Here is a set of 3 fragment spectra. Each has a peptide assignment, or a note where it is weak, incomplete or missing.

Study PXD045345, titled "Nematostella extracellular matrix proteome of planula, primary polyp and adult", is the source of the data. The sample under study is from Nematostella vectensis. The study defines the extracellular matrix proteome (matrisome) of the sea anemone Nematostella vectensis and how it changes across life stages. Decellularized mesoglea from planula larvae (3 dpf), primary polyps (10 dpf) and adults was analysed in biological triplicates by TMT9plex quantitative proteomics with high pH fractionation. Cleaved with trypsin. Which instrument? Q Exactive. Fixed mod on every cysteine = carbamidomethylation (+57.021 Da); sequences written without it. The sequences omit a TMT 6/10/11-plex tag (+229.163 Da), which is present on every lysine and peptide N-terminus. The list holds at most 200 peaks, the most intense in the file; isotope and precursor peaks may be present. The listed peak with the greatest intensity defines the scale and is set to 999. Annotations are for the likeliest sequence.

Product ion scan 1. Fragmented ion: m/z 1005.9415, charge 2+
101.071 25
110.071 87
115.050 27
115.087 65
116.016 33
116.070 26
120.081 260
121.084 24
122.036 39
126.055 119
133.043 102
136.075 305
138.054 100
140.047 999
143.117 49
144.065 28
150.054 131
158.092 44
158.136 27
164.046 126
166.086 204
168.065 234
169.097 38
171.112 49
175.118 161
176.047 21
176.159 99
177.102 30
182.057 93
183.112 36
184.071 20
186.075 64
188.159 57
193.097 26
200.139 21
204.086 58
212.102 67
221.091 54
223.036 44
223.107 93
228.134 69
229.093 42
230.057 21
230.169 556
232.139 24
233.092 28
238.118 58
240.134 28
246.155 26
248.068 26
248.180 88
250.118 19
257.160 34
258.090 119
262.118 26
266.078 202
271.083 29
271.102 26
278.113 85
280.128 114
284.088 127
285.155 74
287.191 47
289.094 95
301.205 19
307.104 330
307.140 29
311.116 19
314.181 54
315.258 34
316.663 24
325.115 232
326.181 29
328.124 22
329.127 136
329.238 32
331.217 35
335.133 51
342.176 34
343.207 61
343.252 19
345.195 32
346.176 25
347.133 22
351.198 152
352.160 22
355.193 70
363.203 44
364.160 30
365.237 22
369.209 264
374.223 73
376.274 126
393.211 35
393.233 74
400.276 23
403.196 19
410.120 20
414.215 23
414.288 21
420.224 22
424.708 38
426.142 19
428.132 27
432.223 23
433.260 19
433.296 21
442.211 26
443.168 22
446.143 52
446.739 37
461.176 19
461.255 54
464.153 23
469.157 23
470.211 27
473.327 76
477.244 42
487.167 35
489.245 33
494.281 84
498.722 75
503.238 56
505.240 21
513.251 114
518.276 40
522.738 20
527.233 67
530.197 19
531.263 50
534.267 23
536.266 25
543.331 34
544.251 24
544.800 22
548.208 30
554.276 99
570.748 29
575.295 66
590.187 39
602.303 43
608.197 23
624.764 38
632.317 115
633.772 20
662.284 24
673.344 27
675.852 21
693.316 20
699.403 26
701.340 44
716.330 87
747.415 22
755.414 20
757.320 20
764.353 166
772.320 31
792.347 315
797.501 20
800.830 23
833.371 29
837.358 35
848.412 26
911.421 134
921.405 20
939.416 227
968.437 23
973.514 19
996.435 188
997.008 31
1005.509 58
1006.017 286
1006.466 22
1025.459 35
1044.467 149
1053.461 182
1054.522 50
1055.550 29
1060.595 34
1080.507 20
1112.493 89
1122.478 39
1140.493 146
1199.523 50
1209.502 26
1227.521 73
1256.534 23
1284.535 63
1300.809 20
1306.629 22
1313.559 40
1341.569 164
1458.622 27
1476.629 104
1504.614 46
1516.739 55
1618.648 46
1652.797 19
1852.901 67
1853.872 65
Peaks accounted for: 120.081 [imm(F)] | 121.084 [imm(F) isotope] | 133.043 [imm(C(cam))] | 136.075 [imm(Y)] | 166.086 [y(1)] | 223.107 [y(2)] | 228.134 [GGL internal] | 230.169 [whole tag] | 262.118 [y(3)-H2O] | 278.113 [GGY internal] | 280.128 [y(3)] | 285.155 [GGLG internal] | 287.191 [b(1)] | 335.133 [GGYG internal] | 374.223 [b(2)] | 393.211 [y(4)] | 433.260 [a(3)] | 461.255 [b(3)] | 518.276 [b(4)] | 575.295 [b(5)] | 632.317 [b(6)] | 764.353 [a(7)] | 792.347 [b(7)] | 911.421 [a(8)] | 921.405 [b(8)-H2O] | 939.416 [b(8)] | 968.437 [a(9)] | 996.435 [b(9)] | 1025.459 [a(10)] | 1053.461 [b(10)] | 1112.493 [a(11)] | 1122.478 [b(11)-H2O] | 1140.493 [b(11)] | 1199.523 [a(12)] | 1209.502 [b(12)-H2O] | 1227.521 [b(12)] | 1284.535 [b(13)] | 1341.569 [b(14)] | 1476.629 [a(15)] | 1504.614 [b(15)] | 1618.648 [b(17)]
Top hit: GSSGGGCFGGSSGGYGGLGGF [0.99]
Measured neutral mass: 2009.868 Da

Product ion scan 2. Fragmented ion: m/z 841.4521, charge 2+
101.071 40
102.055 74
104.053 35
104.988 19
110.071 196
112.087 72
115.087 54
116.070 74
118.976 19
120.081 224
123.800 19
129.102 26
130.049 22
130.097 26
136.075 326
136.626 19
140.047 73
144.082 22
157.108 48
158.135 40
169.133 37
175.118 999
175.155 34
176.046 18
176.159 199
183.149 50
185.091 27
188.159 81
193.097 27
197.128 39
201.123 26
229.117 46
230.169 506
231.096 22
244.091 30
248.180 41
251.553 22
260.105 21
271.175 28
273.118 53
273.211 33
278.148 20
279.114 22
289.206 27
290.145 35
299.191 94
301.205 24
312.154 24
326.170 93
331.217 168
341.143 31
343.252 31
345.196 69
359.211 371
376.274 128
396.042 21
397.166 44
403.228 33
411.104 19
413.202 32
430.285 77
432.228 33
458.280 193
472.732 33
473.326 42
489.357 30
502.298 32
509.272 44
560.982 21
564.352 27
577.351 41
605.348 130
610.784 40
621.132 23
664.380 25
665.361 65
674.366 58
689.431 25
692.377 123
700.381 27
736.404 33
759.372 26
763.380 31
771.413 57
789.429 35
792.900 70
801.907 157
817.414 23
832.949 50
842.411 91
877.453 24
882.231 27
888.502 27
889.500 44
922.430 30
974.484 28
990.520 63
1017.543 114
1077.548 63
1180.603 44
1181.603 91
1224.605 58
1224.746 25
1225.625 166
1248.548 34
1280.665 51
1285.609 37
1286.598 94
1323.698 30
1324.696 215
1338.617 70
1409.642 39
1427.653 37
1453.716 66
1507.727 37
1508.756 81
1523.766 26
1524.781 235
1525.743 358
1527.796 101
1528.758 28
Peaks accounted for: 102.055 [imm(E)] | 112.087 [imm(R-NH3)] | 120.081 [imm(F)] | 136.075 [imm(Y)] | 157.108 [y(1)-H2O] | 169.133 [PV-CO internal] | 175.118 [y(1)] | 185.091 [SP internal] | 197.128 [PV internal] | 201.123 [VE-CO internal] | 229.117 [VE internal] | 230.169 [whole tag] | 273.118 [y(2)-NH3] | 290.145 [y(2)] | 326.170 [PVE internal] | 331.217 [a(1)] | 359.211 [b(1)] | 403.228 [y(3)] | 413.202 [SPVE internal] | 430.285 [a(2)] | 458.280 [b(2)] | 502.298 [y(4)] | 577.351 [a(3)] | 605.348 [b(3)] | 664.380 [a(4)] | 665.361 [y(5)] | 674.366 [b(4)-H2O] | 692.377 [b(4)] | 771.413 [b(5)-H2O] | 789.429 [b(5)] | 888.502 [b(6)] | 990.520 [y(8)] | 1017.543 [b(7)] | 1077.548 [y(9)] | 1180.603 [b(8)] | 1323.698 [y(11)]
Top hit: EVFSPVEYVLDR [0.99]
Measured neutral mass: 1680.890 Da

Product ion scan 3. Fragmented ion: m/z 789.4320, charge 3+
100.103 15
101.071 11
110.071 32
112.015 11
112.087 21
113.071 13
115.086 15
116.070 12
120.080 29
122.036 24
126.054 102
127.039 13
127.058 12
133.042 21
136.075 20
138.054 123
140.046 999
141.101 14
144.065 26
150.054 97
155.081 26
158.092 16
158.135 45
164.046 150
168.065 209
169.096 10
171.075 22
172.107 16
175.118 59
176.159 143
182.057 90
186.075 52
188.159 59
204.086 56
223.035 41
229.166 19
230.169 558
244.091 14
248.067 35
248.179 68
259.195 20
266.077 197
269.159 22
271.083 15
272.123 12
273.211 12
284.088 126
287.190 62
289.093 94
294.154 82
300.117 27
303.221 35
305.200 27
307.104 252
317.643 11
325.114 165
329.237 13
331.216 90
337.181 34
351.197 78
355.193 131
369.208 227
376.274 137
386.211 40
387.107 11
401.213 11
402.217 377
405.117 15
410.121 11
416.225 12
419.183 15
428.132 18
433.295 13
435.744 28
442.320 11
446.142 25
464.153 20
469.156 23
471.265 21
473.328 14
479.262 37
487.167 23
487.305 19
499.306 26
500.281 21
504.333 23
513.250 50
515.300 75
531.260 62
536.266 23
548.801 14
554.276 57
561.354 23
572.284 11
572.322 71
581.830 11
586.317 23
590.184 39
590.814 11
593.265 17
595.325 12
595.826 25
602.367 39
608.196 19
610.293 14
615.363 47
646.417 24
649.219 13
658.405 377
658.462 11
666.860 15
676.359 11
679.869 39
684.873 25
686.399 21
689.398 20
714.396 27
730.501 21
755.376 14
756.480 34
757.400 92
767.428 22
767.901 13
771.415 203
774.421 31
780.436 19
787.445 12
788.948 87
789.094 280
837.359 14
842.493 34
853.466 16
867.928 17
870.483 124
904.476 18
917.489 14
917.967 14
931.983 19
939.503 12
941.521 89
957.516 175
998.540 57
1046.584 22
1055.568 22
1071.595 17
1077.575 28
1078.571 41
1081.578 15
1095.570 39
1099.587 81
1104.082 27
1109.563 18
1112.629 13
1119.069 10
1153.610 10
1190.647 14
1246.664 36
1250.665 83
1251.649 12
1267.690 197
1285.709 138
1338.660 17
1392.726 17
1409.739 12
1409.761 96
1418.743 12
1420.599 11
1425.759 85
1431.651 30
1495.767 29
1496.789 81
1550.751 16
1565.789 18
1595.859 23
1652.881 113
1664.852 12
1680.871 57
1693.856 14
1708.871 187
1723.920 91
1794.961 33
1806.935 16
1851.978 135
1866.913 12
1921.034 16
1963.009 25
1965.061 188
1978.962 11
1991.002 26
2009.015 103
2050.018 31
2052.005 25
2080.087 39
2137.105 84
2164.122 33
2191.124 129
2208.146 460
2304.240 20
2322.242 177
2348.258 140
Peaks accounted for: 101.071 [imm(Q)] | 112.087 [imm(R-NH3)] | 230.169 [whole tag] | 259.195 [a(1)] | 287.190 [b(1)] | 300.117 [P(+15.99)GE internal] | 376.274 [y(1)] | 402.217 [b(2)] | 479.262 [y(7)++] | 487.305 [a(3)] | 504.333 [y(2)] | 515.300 [b(3)] | 548.801 [y(8)-NH3++] | 561.354 [y(3)] | 572.322 [b(4)] | 610.293 [PGRP(+15.99)GE internal] | 658.405 [y(4)] | 676.359 [y(11)-NH3++] | 684.873 [y(11)++] | 686.399 [a(6)] | 714.396 [b(6)] | 771.415 [b(7)] | 787.445 [y(5)] | 842.493 [a(8)] | 853.466 [y(16)-H2O++] | 870.483 [b(8)] | 917.489 [y(18)-H2O++] | 931.983 [b(19)++] | 939.503 [y(7)-H2O] | 941.521 [b(9)] | 957.516 [y(7)] | 998.540 [b(10)] | 1071.595 [a(11)] | 1081.578 [b(11)-H2O] | 1099.587 [b(11)] | 1153.610 [y(9)-NH3] | 1250.665 [y(10)-NH3] | 1267.690 [y(10)] | 1392.726 [b(14)-NH3] | 1409.761 [b(14)] | 1425.759 [y(12)] | 1496.789 [y(13)] | 1595.859 [y(14)] | 1652.881 [y(15)] | 1680.871 [a(17)] | 1708.871 [b(17)] | 1723.920 [y(16)] | 1794.961 [y(17)] | 1851.978 [y(18)] | 1963.009 [a(20)] | 1965.061 [y(19)] | 1991.002 [b(20)] | 2080.087 [y(20)]
Top hit: GDLGAAGVAGTPGRP(+15.99)GEPGQK [0.70]
Measured neutral mass: 2365.274 Da